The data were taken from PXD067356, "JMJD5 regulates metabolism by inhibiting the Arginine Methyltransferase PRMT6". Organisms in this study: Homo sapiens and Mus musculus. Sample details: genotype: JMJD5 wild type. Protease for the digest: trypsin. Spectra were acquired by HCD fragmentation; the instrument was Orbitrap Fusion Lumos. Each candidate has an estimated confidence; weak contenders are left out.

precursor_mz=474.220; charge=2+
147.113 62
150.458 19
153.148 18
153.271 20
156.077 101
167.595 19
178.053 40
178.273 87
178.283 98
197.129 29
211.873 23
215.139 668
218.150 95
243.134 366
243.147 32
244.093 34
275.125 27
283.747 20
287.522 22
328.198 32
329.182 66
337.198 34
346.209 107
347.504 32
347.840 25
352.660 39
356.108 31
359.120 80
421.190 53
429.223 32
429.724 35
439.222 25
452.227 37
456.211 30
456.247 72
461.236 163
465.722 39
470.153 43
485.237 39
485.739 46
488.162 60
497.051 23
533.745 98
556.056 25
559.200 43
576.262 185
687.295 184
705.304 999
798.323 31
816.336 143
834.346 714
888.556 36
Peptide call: LEEDDQAK (very strong, 99%)
Modified residues: none
Molecular formula: C38H62N10O18
Intensity explained: 74%
Bond coverage: 7 of 7
Organism: Homo sapiens
Peak identities:
705.304  y6
834.346  y7
215.139  a2
243.134  b2
576.262  y5
687.295  y6-H2O
461.236  y4
816.336  y7-H2O
346.209  y3
218.150  y2
359.120  internal DDQ
329.182  y3-NH3
147.113  y1
488.162  internal EDDQ
244.093  internal DQ
328.198  y3-H2O